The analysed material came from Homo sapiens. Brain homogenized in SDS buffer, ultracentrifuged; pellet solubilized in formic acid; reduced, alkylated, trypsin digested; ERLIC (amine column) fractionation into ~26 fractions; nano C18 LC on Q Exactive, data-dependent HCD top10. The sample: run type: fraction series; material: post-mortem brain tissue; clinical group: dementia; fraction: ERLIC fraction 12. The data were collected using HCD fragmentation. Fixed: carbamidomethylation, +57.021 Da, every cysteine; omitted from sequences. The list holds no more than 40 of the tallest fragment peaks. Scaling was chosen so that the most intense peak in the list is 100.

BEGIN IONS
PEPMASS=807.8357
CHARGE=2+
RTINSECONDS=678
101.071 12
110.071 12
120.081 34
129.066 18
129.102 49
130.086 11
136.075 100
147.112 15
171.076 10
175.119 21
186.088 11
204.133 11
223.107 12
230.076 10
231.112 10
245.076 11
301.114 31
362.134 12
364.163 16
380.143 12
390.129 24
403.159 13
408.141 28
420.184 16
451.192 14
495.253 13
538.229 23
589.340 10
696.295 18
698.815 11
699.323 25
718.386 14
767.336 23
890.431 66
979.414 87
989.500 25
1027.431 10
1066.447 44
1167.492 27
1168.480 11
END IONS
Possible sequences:
* AGGDFTSPDASASSCGK - 0.99
Formula: C64H99N19O28S | Error: -3.7 ppm | Bond coverage: 13 of 16 | Protein: Neurabin-1 (PPP1R9A, Q9ULJ8) | Measured neutral mass: 1613.657 Da | Residues the ladder does not order: A1-G2, P8-D9, S11-A12
Peak annotations: 101.071: a2 | 120.081: immonium F | 129.066: b2 | 129.102: y1-18 | 130.086: y1-17 | 147.112: y1 | 186.088: b3 | 204.133: y2 | 230.076: internal GGD | 301.114: b4 | 364.163: y3 | 451.192: y4 | 538.229: y5 | 696.295: y7 | 767.336: y8 | 979.414: y10 | 1066.447: y11 | 1167.492: y12